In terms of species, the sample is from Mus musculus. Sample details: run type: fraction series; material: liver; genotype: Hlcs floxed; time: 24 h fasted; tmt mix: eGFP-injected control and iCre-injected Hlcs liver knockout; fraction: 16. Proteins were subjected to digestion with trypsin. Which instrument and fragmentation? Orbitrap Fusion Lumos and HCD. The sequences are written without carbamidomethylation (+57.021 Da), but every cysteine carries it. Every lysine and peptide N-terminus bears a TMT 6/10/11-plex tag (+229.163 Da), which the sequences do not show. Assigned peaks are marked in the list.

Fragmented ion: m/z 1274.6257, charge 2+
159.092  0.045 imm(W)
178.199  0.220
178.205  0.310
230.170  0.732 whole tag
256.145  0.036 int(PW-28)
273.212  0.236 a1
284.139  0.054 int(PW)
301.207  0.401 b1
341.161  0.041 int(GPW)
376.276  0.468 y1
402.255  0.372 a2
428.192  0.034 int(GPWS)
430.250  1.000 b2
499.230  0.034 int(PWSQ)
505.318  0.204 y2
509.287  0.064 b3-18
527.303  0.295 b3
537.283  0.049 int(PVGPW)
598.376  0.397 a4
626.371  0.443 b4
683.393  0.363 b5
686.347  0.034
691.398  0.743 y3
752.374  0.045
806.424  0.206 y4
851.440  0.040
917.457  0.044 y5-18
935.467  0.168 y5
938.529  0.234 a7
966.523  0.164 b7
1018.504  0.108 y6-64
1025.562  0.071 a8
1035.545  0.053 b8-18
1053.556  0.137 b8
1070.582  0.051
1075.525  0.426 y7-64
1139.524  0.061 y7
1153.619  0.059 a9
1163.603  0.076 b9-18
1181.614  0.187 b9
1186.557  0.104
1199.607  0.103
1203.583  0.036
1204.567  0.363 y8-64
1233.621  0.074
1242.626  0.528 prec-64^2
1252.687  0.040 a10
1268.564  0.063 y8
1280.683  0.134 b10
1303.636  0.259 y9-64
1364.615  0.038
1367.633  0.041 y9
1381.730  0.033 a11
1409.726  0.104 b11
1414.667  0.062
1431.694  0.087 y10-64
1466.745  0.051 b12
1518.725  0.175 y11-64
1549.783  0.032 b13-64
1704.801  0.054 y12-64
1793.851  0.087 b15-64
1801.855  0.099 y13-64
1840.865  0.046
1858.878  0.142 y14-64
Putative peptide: AEPVGPWSQVEGM[Oxidation]EDWEK (99%)
Modified residues: oxidation on M13
Molecular formula: C108[13C]8H172N24[15N]2O36S
Precursor error: +0.4 ppm
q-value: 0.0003
Precursor neutral mass: 2547.237 Da
Stretches of unproven order: P6-W7